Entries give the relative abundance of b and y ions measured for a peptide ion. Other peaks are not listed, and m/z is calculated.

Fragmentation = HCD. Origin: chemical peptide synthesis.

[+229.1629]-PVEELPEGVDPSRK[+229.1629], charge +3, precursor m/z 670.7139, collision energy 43
266.692 <2> [y(2)++]
310.208 <2> [y(3)++]
327.223 <2> [b(1)]
358.734 <100> [y(4)++]
376.276 <25> [y(1)]
426.291 <15> [b(2)]
494.293 <4> [y(7)++]
555.334 <26> [b(3)]
607.341 <5> [y(9)++]
663.883 <1> [y(10)++]
684.377 <46> [b(4)]
716.462 <39> [y(4)]
797.461 <16> [b(5)]
987.578 <2> [y(7)]
1023.556 <2> [b(7)]
1080.578 <1> [b(8)]
1213.674 <5> [y(9)]
1294.673 <2> [b(10)]

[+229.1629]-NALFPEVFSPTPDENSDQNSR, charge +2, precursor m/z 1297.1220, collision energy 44
175.119 <10> [y(1)]
262.151 <5> [y(2)]
344.213 <76> [b(1)]
376.194 <3> [y(3)]
415.250 <100> [b(2)]
504.252 <27> [y(4)]
528.334 <53> [b(3)]
619.279 <2> [y(5)]
675.403 <15> [b(4)]
706.311 <2> [y(6)]
820.354 <5> [y(7)]
901.498 <4> [b(6)]
949.397 <10> [y(8)]
1161.477 <3> [y(10)]
1359.577 <1> [y(12)]

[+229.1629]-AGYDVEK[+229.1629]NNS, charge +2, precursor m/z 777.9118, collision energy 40
301.207 <28> [b(1)]
358.229 <22> [b(2)]
521.292 <17> [b(3)]
611.348 <6> [b(7)++]
636.319 <100> [b(4)]
668.369 <7> [b(8)++]
691.394 <21> [y(4)]
725.391 <8> [b(9)++]
735.387 <22> [b(5)]
820.436 <10> [y(5)]
864.430 <23> [b(6)]
919.505 <15> [y(6)]
1034.532 <6> [y(7)]

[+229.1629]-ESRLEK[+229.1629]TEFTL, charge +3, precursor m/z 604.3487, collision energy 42
132.102 <60> [y(1)]
233.150 <92> [y(2)]
301.677 <57> [b(3)++]
358.219 <8> [b(4)++]
359.213 <100> [b(1)]
422.740 <48> [b(5)++]
446.245 <24> [b(2)]
484.287 <6> [y(6)++]
601.369 <10> [b(6)++]
602.346 <24> [b(3)]
651.893 <8> [b(7)++]
715.430 <10> [b(4)]
716.414 <65> [b(8)++]
726.917 <57> [y(10)++]
789.948 <11> [b(9)++]
844.473 <38> [b(5)]
967.566 <10> [y(6)]
1096.609 <10> [y(7)]
1209.693 <6> [y(8)]

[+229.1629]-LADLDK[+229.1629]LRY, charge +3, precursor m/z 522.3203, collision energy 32
182.081 <4> [y(1)]
343.254 <4> [b(1)]
404.766 <40> [y(4)++]
414.291 <3> [b(2)]
451.266 <1> [y(3)]
518.821 <100> [y(6)++]
529.318 <70> [b(3)]
557.847 <23> [b(6)++]
576.335 <2> [y(7)++]
611.853 <7> [y(8)++]
614.389 <14> [b(7)++]
642.402 <3> [b(4)]
757.429 <25> [b(5)]

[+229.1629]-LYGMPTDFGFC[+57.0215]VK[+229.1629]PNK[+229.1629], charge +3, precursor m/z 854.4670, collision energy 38
343.254 <56> [b(1)]
376.276 <34> [y(1)]
472.818 <8> [y(4)++]
490.319 <7> [y(2)]
506.318 <18> [b(2)]
522.352 <9> [y(5)++]
563.339 <38> [b(3)]
587.371 <100> [y(3)]
602.368 <10> [y(6)++]
675.902 <6> [y(7)++]
694.380 <48> [b(4)]
704.413 <12> [y(8)++]
777.947 <25> [y(9)++]
934.511 <34> [y(12)++]
944.629 <16> [y(4)]
988.015 <22> [b(13)++]
1007.507 <33> [b(7)]
1028.542 <15> [y(14)++]
1110.073 <12> [y(15)++]
1211.597 <7> [b(9)]

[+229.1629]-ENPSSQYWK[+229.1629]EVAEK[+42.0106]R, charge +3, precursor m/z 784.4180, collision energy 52
175.119 <78> [y(1)]
345.224 <67> [y(2)]
359.213 <100> [b(1)]
473.256 <88> [b(2)]
474.267 <16> [y(3)]
545.304 <7> [y(4)]
570.308 <9> [b(3)]
644.373 <10> [y(5)]
657.341 <10> [b(4)]
744.373 <9> [b(5)]
773.415 <4> [y(6)]
854.441 <4> [b(10)++]
872.431 <9> [b(6)]
1035.495 <3> [b(7)]
1130.673 <1> [y(7)]
1221.574 <1> [b(8)]

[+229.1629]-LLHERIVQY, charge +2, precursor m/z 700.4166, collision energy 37
182.081 <11> [y(1)]
310.140 <5> [y(2)]
343.254 <87> [b(1)]
361.724 <21> [b(4)++]
439.774 <76> [b(5)++]
456.338 <76> [b(2)]
496.316 <26> [b(6)++]
545.850 <29> [b(7)++]
593.397 <47> [b(3)]
609.880 <37> [b(8)++]
678.393 <47> [y(5)]
722.440 <37> [b(4)]
807.436 <32> [y(6)]
878.541 <5> [b(5)]
944.495 <74> [y(7)]
1057.579 <100> [y(8)]
1090.693 <8> [b(7)]

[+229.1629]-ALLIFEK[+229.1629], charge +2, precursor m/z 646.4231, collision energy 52
301.207 <100> [b(1)]
376.276 <16> [y(1)]
414.291 <81> [b(2)]
505.318 <9> [y(2)]
527.375 <37> [b(3)]
640.460 <7> [b(4)]
652.387 <7> [y(3)]
765.471 <2> [y(4)]

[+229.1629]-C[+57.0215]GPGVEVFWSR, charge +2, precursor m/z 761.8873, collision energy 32
175.119 <82> [y(1)]
262.151 <19> [y(2)]
390.201 <100> [b(1)]
447.222 <41> [b(2)]
448.230 <17> [y(3)]
595.299 <14> [y(4)]
601.297 <21> [b(4)]
694.367 <56> [y(5)]
700.365 <30> [b(5)]
823.410 <10> [y(6)]
829.408 <90> [b(6)]
928.476 <64> [b(7)]
979.500 <8> [y(8)]
1075.544 <51> [b(8)]
1076.552 <61> [y(9)]
1133.574 <71> [y(10)]
1261.624 <14> [b(9)]
1348.656 <15> [b(10)]

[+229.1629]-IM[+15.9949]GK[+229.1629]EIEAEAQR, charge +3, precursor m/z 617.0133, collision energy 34
175.119 <100> [y(1)]
303.178 <7> [y(2)]
343.254 <50> [b(1)]
374.215 <86> [y(3)]
452.788 <9> [b(4)++]
490.290 <4> [b(2)]
503.257 <3> [y(4)]
517.309 <26> [b(5)++]
573.852 <15> [b(6)++]
574.294 <23> [y(5)]
638.373 <23> [b(7)++]
651.864 <3> [y(9)++]
673.891 <10> [b(8)++]
680.375 <16> [y(10)++]
703.337 <8> [y(6)]
738.413 <30> [b(9)++]
753.893 <8> [y(11)++]
773.931 <13> [b(10)++]
837.960 <13> [b(11)++]
945.464 <4> [y(8)]

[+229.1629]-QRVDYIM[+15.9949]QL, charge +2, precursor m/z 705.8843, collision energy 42
132.102 <4> [y(1)]
260.160 <2> [y(2)]
358.229 <4> [b(1)]
364.716 <100> [b(4)++]
446.248 <22> [b(5)++]
502.790 <13> [b(6)++]
514.330 <3> [b(2)]
576.308 <2> [b(7)++]
613.398 <1> [b(3)]
728.425 <20> [b(4)]
891.489 <10> [b(5)]
1004.573 <4> [b(6)]

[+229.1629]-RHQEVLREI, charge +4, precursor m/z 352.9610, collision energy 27
132.102 <2> [y(1)]
193.639 <2> [b(1)++]
217.801 <4> [b(3)+++]
260.815 <19> [b(4)+++]
261.145 <7> [y(2)]
262.169 <18> [b(2)++]
265.668 <1> [y(4)++]
293.838 <1> [b(5)+++]
326.198 <22> [b(3)++]
383.567 <17> [b(7)+++]
386.271 <8> [b(1)]
390.719 <100> [b(4)++]
417.246 <67> [y(3)]
426.581 <11> [b(8)+++]
440.254 <21> [b(5)++]
496.796 <3> [b(6)++]
530.330 <56> [y(4)]
629.398 <9> [y(5)]

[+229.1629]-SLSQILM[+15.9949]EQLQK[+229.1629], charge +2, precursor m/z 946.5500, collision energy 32
317.202 <40> [b(1)]
376.276 <76> [y(1)]
430.286 <45> [b(2)]
504.334 <56> [y(2)]
517.318 <36> [b(3)]
617.418 <40> [y(3)]
645.377 <77> [b(4)]
745.477 <39> [y(4)]
758.461 <90> [b(5)]
788.453 <1> [y(11)++]
871.545 <100> [b(6)]
874.520 <36> [y(5)]
1018.580 <12> [b(7)]
1021.555 <21> [y(6)]
1134.639 <27> [y(7)]
1147.623 <13> [b(8)]
1247.723 <11> [y(8)]
1275.682 <11> [b(9)]
1375.782 <5> [y(9)]
1388.766 <9> [b(10)]
1462.814 <10> [y(10)]
1516.824 <9> [b(11)]
1575.898 <3> [y(11)]